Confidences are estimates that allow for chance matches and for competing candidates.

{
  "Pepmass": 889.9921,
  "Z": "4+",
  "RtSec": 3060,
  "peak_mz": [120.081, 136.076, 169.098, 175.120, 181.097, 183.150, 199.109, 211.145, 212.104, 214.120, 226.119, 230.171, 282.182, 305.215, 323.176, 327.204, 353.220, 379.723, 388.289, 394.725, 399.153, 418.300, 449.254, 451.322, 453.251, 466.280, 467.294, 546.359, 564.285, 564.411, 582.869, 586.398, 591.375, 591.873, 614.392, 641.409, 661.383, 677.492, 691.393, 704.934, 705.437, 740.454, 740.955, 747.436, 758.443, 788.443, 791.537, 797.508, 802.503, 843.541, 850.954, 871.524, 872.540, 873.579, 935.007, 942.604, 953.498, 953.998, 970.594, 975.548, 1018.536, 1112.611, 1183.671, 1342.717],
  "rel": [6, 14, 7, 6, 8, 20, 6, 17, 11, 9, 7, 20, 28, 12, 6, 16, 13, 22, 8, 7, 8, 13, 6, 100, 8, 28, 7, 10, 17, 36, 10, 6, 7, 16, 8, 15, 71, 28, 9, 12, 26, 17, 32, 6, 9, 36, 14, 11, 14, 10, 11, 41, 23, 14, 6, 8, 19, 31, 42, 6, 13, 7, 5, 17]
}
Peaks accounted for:
y1+: 175.120
int PIA: 282.182
cleaved tag: 305.215
int PIAA: 353.220
y7++: 394.725
b1+: 418.300
y4-NH3+: 449.254
y4+: 466.280
b2+: 546.359
b3+: 661.383
y6+: 691.393
b4+: 758.443
y7+: 788.443
b5+: 871.524
a6+: 942.604
y18++: 953.498
y18++ isotope: 953.998
b6+: 970.594
y9+: 1018.536
y12+: 1342.717
Call: (tmtpro)-LQDPLVPIAAPTMPPSGPQPNLETPPQPPPR - 90%
Modified residues: a TMTpro tag on the N-terminus
Error: +8.7 ppm
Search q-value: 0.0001
Protein: Synaptojanin-1 (Synj1, Q8CHC4)
Protein positions: 1257-1287
Species: Mus musculus
Residues the ladder does not order: P7-M13, P14-Q19, P20-L22, E23-T24, P26-Q27

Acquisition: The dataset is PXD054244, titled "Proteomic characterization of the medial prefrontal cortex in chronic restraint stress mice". Species: Mus musculus. Experimental condition: material: medial prefrontal cortex. The peptides come from proteins digested with trypsin. The instrument was Orbitrap Fusion Lumos.